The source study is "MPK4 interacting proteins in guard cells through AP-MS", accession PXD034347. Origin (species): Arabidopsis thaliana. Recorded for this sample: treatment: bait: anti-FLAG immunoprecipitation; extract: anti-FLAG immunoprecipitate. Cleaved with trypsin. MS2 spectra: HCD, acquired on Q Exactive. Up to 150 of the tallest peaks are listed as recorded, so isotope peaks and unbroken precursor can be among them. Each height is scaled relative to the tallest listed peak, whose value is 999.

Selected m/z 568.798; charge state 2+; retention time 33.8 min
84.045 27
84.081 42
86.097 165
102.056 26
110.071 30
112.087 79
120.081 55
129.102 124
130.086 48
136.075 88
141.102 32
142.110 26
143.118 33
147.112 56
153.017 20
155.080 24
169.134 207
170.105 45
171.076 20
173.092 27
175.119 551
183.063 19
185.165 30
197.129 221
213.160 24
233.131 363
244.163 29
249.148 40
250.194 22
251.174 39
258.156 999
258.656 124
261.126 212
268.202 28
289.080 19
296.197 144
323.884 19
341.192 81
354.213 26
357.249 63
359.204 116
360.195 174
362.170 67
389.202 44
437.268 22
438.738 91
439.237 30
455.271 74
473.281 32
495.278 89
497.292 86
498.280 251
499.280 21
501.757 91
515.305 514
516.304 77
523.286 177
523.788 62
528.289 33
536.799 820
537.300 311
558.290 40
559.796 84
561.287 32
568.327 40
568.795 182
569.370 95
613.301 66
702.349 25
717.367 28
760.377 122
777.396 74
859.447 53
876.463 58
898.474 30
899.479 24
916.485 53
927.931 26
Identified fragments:
  258.156 y4²⁺
  536.799 precursor-CH4SO²⁺
  175.119 y1
  515.305 y4
  233.131 a2
  537.300 precursor-CH4SO²⁺ 13C
  498.280 y4-NH3
  197.129 b2-CH4SO
  261.126 b2
  568.795 precursor²⁺
  360.195 b3
  86.097 imm. L/I
  296.197 b3-CH4SO
  258.656 y4²⁺ 13C
  760.377 y6-NH3
  438.738 y7²⁺
  495.278 y8²⁺
  497.292 y4-H2O
  559.796 precursor-H2O²⁺
  341.192 PSR internal
  112.087 imm. R-NH3
  516.304 y4 13C
  777.396 y6
  362.170 VFD internal
  613.301 y5-NH3
  876.463 y7
  120.081 imm. F
  859.447 y7-NH3
  389.202 y6²⁺
  249.148 y4-H2O²⁺
  558.290 b5-CH4SO
  898.474 b8-CH4SO
  439.237 y7²⁺ 13C
  185.165 LV-CO internal
  213.160 LV internal
  899.479 b8-CH4SO 13C
  499.280 y4-NH3 13C
What it could be:
- M[Oxidation]LVFDPSRR, confident, 98%
PTMs: oxidation on M1; Formula: C49H81N15O14S; Explained intensity: 76%; Backbone bonds with an ion: 5 of 8; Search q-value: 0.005; Order not shown by the fragments: F4-D5, P6-R8